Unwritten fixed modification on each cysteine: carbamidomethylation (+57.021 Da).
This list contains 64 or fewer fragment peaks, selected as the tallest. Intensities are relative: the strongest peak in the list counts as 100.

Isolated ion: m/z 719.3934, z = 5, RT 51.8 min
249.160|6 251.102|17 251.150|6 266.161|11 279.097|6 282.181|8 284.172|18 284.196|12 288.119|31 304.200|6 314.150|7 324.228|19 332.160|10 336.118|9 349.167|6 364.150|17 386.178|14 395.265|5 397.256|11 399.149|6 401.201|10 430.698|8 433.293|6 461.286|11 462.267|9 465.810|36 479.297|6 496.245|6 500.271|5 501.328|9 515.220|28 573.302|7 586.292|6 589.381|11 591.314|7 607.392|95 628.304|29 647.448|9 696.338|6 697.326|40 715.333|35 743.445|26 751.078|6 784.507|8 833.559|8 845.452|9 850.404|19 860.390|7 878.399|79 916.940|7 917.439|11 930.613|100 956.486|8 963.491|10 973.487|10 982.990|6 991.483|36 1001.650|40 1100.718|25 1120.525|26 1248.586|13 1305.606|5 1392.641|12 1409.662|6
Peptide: RNDEISYLEQGSKPFSIQSEAIVAPIIPLLHK
ID confidence: 0.99
Next best: n/a
Elemental formula: C163H262N42O49 | Calculated monoisotopic mass: 3591.9301 Da | Error: +0.1 ppm | Share of listed intensity explained: 83% | Bond coverage: 18 of 31 | Protein match: Sigma-E factor regulatory protein RseB (VSAL_I2529, B6EKN3) | Protein positions: 86-117 | Taxon: Aliivibrio salmonicida | Neutral mass: 3591.931 Da | Order taken from the database: R1-D3, K13-I17, Q18-I22, P28-L29, H31-K32
Assigned peaks: y8 at 930.613, y5 at 607.392, b7 at 878.399, y9 at 1001.650, b6-18 at 697.326, y8^2 at 465.810, b8 at 991.483, b6 at 715.333, int. SEA at 288.119, b5 at 628.304, b4 at 515.220, b9 at 1120.525, y10 at 1100.718, int. PII at 324.228, a7 at 850.404, y2 at 284.172, int. SY at 251.102, b3 at 386.178, b10 at 1248.586, int. AIV at 284.196, b12 at 1392.641, y3 at 397.256, y2-18 at 266.161, b16-18^2 at 917.439, int. PLLH at 461.286, a8 at 963.491, int. PFS at 332.160, int. SEAI at 401.201, int. PIIPLL at 647.448, y9^2 at 501.328, int. API at 282.181, y7 at 833.559, b7-18^2 at 430.698, int. PFSIQ at 573.302, int. PFS-18 at 314.150, b7-18 at 860.390, b6-18^2 at 349.167, y5^2 at 304.200, b17^2 at 982.990, b8^2 at 496.245, int. LH at 251.150, int. APII at 395.265, b11 at 1305.606

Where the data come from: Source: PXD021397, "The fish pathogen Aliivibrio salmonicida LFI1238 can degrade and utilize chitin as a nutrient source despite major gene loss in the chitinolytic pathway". Sample species: Aliivibrio salmonicida LFI1238. Experimental condition: strain: LFI1238; medium: minimal medium with 1% beta-chitin as sole carbon source; time: mid-exponential phase. Enzyme used for proteolysis: trypsin. Mass spectrometer: Q Exactive. Fragmentation method: HCD.